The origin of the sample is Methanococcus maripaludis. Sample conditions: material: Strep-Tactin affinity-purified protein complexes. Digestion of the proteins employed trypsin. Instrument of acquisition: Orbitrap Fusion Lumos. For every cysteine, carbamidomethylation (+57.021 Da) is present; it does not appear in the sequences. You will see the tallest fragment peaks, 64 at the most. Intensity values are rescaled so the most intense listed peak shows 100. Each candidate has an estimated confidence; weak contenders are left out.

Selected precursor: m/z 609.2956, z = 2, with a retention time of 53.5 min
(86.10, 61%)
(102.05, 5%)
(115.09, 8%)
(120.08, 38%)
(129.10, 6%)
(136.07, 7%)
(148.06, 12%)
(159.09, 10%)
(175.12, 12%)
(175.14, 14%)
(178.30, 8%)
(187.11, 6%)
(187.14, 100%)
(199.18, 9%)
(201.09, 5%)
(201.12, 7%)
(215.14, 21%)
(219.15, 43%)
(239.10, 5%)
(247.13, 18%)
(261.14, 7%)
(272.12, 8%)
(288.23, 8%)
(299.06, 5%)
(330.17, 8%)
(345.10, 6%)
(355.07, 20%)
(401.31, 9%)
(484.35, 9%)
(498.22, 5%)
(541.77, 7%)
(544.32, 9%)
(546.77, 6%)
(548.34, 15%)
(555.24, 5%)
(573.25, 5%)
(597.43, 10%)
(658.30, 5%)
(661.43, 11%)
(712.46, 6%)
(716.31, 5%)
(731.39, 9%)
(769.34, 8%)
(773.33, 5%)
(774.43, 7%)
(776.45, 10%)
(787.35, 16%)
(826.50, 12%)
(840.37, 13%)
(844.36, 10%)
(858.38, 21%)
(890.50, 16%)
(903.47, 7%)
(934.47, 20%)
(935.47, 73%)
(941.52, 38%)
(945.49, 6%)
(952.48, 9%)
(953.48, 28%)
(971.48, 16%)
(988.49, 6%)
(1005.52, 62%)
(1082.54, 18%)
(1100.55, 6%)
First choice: AATEEAAEALIE, 75%
Labelled peaks: 86.10 [L/I immonium] | 148.06 [y1] | 844.36 [b9] | 115.09 [a2] | 261.14 [y2] | 102.05 [E immonium] | 773.33 [b8] | 573.25 [b6] | 555.24 [b6-H2O]